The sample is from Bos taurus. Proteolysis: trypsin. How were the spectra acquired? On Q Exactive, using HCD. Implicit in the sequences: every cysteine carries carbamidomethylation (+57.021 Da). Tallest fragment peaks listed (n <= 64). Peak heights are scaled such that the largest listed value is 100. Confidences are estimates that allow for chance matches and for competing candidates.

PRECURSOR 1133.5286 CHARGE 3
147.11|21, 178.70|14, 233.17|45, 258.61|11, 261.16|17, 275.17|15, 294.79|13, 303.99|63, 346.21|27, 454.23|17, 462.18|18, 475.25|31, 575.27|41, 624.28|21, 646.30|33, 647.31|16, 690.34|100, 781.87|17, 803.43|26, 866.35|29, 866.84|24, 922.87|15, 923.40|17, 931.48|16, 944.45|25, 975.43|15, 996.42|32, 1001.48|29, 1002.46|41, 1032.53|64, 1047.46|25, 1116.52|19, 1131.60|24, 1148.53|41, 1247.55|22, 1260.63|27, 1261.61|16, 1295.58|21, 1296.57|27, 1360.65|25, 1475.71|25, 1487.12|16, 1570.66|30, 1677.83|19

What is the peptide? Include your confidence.
PGCFIAGADLNMLNSCTTSQEVTQISQEAQK
Confidence: 0.99

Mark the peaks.
147.11	y1
233.17	FI-CO internal
261.16	FI internal
275.17	y2
346.21	y3
462.18	b4
475.25	y4
575.27	b5
646.30	b6
690.34	y6
803.43	y7
931.48	y8
1002.46	b10
1032.53	y9
1116.52	b11
1131.60	y10
1247.55	b12
1260.63	y11
1360.65	b13
1475.71	y13
1677.83	y15

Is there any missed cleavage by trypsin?
Missed sites: 0.